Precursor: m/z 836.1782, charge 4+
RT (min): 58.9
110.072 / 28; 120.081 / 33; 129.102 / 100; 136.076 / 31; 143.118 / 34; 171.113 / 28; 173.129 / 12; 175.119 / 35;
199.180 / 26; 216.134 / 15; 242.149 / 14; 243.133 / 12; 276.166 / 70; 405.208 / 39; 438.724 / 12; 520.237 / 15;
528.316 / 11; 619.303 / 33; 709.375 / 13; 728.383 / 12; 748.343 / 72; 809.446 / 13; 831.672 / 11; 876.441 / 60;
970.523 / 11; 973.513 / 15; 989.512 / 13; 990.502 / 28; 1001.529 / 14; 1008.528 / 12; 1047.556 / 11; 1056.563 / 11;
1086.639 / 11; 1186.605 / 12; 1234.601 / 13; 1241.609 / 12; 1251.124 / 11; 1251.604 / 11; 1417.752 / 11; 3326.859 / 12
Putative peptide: GLASKAAELEMELNEHSLVIDTLKEVDETR via the M+1 peak
Confidence: 0.85
Runners-up: none in contention
PTMs: none
Bonds covered: 15 of 29
Precursor neutral mass: 3340.684 Da (M+1 peak)
Order taken from the database: G1-L2, S4-A6, A7-E8, L9-E10, M11-H16, S17-L18, V19-T22
Annotated peaks: y6 (748.34), y2 (276.17), y7 (876.44), y3 (405.21), y1 (175.12), a2 (143.12), y5 (619.30), y17-18^2 (990.50), H immonium (110.07), b2 (171.11), y4 (520.24), int. SK (216.13), b3 (242.15), y8 (989.51), y14^2 (809.45), y12^2 (709.38), b8 (728.38), int. EL (243.13), y7^2 (438.72), y21-18^2 (1241.61), b10 (970.52), parent-17^4 (831.67), y12 (1417.75), b6 (528.32)

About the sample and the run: Origin (species): Homo sapiens. Digestion was done with trypsin. Fragment ions were generated by HCD.